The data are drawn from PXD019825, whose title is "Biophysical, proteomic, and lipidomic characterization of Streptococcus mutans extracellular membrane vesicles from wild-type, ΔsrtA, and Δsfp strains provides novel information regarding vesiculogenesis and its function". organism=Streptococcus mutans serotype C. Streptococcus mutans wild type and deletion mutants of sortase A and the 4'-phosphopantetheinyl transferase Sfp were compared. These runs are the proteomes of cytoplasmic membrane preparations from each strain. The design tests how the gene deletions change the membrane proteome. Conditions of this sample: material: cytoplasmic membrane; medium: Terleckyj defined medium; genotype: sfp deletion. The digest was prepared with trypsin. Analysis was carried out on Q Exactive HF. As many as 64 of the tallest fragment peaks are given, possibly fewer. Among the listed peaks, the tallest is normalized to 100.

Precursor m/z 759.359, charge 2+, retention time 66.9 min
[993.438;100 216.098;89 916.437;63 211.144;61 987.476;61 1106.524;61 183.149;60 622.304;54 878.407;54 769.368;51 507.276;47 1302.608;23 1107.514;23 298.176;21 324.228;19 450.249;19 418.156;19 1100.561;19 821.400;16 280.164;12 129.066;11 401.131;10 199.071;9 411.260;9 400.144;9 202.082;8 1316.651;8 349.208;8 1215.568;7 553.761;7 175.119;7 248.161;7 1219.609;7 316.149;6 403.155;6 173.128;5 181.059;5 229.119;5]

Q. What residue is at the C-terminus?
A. The residue is lysine (K).

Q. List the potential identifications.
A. TNSDLAFFN(deam)GTTTK
Estimated probability: 0.99

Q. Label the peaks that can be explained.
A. 199.071 b2-NH3; 202.082 NS internal; 216.098 b2; 229.119 DL internal; 248.161 y2; 316.149 SDL internal; 349.208 y3; 400.144 b4-H2O; 401.131 b4-NH3; 418.156 b4; 450.249 y4; 507.276 y5; 622.304 y6; 769.368 y7; 878.407 b8-H2O; 916.437 y8; 987.476 y9; 993.438 b9-H2O; 1100.561 y10; 1302.608 y12

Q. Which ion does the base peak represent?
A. m/z 993.438 is identified as b9-H2O, representing the first 9 residues (TNSDLAFFN), charge 1+ after loss of water.